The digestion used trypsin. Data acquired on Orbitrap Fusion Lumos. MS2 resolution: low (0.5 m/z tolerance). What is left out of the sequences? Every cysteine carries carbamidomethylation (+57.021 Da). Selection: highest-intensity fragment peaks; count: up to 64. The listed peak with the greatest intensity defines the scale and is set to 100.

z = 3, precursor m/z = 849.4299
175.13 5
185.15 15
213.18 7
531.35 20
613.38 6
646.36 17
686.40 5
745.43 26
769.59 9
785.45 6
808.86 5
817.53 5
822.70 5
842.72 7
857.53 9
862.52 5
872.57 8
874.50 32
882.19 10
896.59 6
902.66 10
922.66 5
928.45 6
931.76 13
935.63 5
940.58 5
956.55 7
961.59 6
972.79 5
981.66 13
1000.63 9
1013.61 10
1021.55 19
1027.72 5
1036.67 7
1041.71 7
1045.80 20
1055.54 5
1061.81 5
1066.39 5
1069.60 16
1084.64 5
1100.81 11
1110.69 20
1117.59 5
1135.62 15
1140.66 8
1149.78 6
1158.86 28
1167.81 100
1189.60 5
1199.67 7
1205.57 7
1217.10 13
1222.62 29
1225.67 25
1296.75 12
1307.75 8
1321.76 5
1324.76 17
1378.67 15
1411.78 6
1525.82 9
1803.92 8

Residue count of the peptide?
Peptide length = 22 residues.

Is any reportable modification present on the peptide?
No modification to report.

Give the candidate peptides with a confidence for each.
LVDEEVVREVGVSNFEVDQLDR
Chance of being right: 99%

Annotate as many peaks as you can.
175.13: y_1
185.15: a_2
213.18: b_2
531.35: y_4
613.38: b_11^2
646.36: y_5
745.43: y_6
857.53: y_7-NH3
874.50: y_7
882.19: y_15^2
931.76: y_16^2
940.58: b_8
1021.55: y_8
1036.67: y_18-H2O^2
1045.80: y_18^2
1069.60: b_9
1117.59: y_9-H2O
1135.62: y_9
1140.66: a_10
1167.81: y_20^2
1205.57: y_10-NH3
1217.10: y_21^2
1222.62: y_10
1225.67: b_11
1296.75: a_12
1307.75: b_12-NH3
1321.76: y_11
1324.76: b_12
1378.67: y_12
1411.78: b_13
1525.82: b_14